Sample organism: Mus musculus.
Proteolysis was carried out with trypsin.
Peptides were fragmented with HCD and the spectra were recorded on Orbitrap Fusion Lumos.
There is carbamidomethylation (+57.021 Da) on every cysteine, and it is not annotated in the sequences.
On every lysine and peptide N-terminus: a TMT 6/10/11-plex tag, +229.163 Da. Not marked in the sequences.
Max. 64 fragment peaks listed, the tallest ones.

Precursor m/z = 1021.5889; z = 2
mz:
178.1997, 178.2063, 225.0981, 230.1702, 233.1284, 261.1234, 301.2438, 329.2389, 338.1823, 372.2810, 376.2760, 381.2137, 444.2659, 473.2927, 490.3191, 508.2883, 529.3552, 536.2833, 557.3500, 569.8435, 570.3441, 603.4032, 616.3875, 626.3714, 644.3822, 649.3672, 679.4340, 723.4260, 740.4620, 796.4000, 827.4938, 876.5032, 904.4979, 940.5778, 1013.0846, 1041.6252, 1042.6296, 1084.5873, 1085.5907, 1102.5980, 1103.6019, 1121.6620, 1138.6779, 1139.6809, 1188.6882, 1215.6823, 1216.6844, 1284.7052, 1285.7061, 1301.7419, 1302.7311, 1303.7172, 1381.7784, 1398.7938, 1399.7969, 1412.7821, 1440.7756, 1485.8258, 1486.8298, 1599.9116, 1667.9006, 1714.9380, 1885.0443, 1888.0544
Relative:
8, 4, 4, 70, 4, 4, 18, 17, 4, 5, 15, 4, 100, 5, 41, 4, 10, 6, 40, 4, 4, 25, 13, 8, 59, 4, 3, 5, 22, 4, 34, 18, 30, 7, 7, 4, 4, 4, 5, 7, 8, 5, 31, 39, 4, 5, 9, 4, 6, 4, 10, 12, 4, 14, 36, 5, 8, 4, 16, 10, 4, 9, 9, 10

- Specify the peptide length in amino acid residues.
  14 residues.

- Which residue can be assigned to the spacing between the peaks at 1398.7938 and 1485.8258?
  The residue matching the gap of 87.0320 is serine (S), residue mass 87.0320.

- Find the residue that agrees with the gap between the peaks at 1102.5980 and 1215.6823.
  The step is 113.0843; leucine or isoleucine (L/I) has residue mass 113.0841 and matches it.

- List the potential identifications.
  VDLSPYPTISHINK (99%)

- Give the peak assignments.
  225.10 int. SH, 230.17 whole tag, 233.13 int. PY-CO, 261.12 int. PY, 301.24 a1, 329.24 b1, 338.18 int. ISH, 376.28 y1, 444.27 b2, 473.29 y2-NH3, 490.32 y2, 529.36 a3, 536.28 int. PTISH, 557.35 b3, 569.84 y8²⁺, 570.34 y8²⁺ 13C, 603.40 y3, 616.39 a4, 626.37 b4-H2O, 644.38 b4, 649.37 int. PTISHI, 723.43 b5-H2O, 740.46 y4, 827.49 y5, 876.50 a6, 904.50 b6, 940.58 y6, 1013.08 prec-NH3²⁺, 1041.63 y7, 1042.63 y7 13C, 1084.59 b8-H2O, 1085.59 b8-H2O 13C, 1102.60 b8, 1103.60 b8 13C, 1121.66 y8-NH3, 1138.68 y8, 1139.68 y8 13C, 1215.68 b9, 1284.71 b10-H2O, 1301.74 y9, 1381.78 y10-NH3, 1398.79 y10, 1485.83 y11

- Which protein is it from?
  Maleylacetoacetate isomerase (Gstz1, Q9WVL0), residues 178 to 191.

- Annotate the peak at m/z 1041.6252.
  m/z: 1041.6252 | Ion: y7 | Description: the last 7 residues (TISHINK), charge 1+

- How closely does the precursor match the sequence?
  m/z (calc) = 1021.5880; error = +0.9 ppm.

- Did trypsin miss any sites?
  No, none.